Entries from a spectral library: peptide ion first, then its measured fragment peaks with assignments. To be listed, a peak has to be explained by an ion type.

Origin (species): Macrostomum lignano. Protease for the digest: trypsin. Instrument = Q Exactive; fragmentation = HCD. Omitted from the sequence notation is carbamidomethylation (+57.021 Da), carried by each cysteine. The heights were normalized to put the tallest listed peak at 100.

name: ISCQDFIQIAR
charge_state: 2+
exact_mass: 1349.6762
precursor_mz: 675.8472
peaks:
- {peak_mz: 101.072, y: 11.8, ann: "imm. Q"}
- {peak_mz: 120.081, y: 24.4, ann: "imm. F"}
- {peak_mz: 133.043, y: 18.2, ann: "imm. C(cam)"}
- {peak_mz: 173.129, y: 11.3, ann: "a2+"}
- {peak_mz: 175.119, y: 42.9, ann: "y1+"}
- {peak_mz: 201.124, y: 19.2, ann: "b2+"}
- {peak_mz: 246.156, y: 100.0, ann: "y2+"}
- {peak_mz: 487.299, y: 11.5, ann: "y4+"}
- {peak_mz: 600.384, y: 9.3, ann: "y5+"}
- {peak_mz: 747.451, y: 11.0, ann: "y6+"}
- {peak_mz: 862.479, y: 16.6, ann: "y7+"}
- {peak_mz: 990.536, y: 11.1, ann: "y8+"}
- {peak_mz: 1237.594, y: 7.6, ann: "y10+"}
Match confidence: 0.99

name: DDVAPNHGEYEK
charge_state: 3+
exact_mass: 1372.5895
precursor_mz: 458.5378
peaks:
- {peak_mz: 102.056, y: 16.1, ann: "imm. E"}
- {peak_mz: 110.072, y: 39.2, ann: "imm. H"}
- {peak_mz: 129.103, y: 67.8, ann: "y1-H2O+"}
- {peak_mz: 130.086, y: 32.8, ann: "y1-NH3+"}
- {peak_mz: 136.076, y: 33.0, ann: "imm. Y"}
- {peak_mz: 141.102, y: 17.6, ann: "internal AP-CO"}
- {peak_mz: 143.118, y: 30.1, ann: "internal VA-CO"}
- {peak_mz: 147.113, y: 47.6, ann: "y1+"}
- {peak_mz: 169.097, y: 12.8, ann: "internal AP"}
- {peak_mz: 171.113, y: 17.2, ann: "internal VA"}
- {peak_mz: 184.108, y: 7.5, ann: "internal PN-CO"}
- {peak_mz: 187.108, y: 20.6, ann: "internal DV-CO"}
- {peak_mz: 203.067, y: 67.5, ann: "a2+"}
- {peak_mz: 212.103, y: 26.2, ann: "internal PN"}
- {peak_mz: 215.103, y: 9.3, ann: "internal DV"}
- {peak_mz: 231.061, y: 72.6, ann: "b2+"}
- {peak_mz: 252.109, y: 8.1, ann: "internal NH"}
- {peak_mz: 258.145, y: 15.3, ann: "y2-H2O+"}
- {peak_mz: 276.156, y: 10.5, ann: "y2+"}
- {peak_mz: 302.135, y: 6.7, ann: "a3+"}
- {peak_mz: 324.130, y: 7.4, ann: "internal HGE"}
- {peak_mz: 330.129, y: 15.4, ann: "b3+"}
- {peak_mz: 349.162, y: 9.5, ann: "internal PNH"}
- {peak_mz: 381.675, y: 19.1, ann: "y6++"}
- {peak_mz: 438.696, y: 25.9, ann: "y7++"}
- {peak_mz: 439.223, y: 11.3, ann: "y3+"}
- {peak_mz: 478.217, y: 13.3, ann: "y8-H2O++"}
- {peak_mz: 478.710, y: 38.0, ann: "y8-NH3++"}
- {peak_mz: 487.223, y: 100.0, ann: "y8++"}
- {peak_mz: 514.228, y: 7.9, ann: "y9-NH3++"}
- {peak_mz: 522.741, y: 48.4, ann: "y9++"}
- {peak_mz: 535.228, y: 8.5, ann: "internal PNHGE"}
- {peak_mz: 625.284, y: 37.9, ann: "y5+"}
- {peak_mz: 698.290, y: 7.0, ann: "internal PNHGEY"}
- {peak_mz: 762.343, y: 39.8, ann: "y6+"}
- {peak_mz: 876.387, y: 24.1, ann: "y7+"}
- {peak_mz: 973.438, y: 20.9, ann: "y8+"}
Match confidence: 0.99